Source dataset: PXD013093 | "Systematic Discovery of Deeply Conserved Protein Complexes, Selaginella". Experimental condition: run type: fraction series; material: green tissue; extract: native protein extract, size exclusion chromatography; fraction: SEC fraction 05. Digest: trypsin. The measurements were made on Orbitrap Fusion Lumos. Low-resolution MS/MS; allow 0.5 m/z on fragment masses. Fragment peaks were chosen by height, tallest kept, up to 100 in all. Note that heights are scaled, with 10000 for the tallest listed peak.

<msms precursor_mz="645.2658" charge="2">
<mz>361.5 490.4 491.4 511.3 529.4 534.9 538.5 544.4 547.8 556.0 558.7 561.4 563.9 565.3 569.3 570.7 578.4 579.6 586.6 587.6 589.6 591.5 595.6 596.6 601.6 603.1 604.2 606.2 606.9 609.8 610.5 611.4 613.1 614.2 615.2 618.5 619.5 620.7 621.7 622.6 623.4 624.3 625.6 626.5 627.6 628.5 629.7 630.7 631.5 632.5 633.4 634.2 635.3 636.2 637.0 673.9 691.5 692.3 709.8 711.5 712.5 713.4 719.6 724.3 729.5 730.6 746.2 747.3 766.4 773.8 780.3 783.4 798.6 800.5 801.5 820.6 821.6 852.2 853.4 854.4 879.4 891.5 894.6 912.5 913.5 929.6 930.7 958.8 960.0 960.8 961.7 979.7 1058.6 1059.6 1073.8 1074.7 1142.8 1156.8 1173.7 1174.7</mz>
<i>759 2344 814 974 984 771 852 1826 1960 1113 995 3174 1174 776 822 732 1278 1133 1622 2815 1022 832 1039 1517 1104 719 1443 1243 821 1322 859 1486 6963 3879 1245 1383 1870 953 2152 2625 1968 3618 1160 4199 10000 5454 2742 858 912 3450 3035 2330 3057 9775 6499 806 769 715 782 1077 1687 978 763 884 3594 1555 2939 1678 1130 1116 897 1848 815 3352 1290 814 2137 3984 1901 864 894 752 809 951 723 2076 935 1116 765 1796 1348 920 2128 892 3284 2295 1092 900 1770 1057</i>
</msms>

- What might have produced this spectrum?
  ENDNANAAEENV
Confidence: firm
Competing matches: none close

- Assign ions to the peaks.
  - 636.2: precursor-H2O++
- 729.5: b7
- 632.5: y6
- 800.5: b8
- 561.4: y5
- 490.4: y4
- 1058.6: b10
- 929.6: b9
- 783.4: b8-NH3
- 544.4: b5
- 712.5: b7-NH3
- 730.6: b7 M+1
- 801.5: b8 M+1
- 713.4: b7-NH3 M+1
- 912.5: b9-NH3
- 930.7: b9 M+1
- 1059.6: b10 M+1
- 491.4: y4 M+1
- 361.5: y3

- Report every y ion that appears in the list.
  y3, y4, y5 and y6.

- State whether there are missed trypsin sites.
  None present.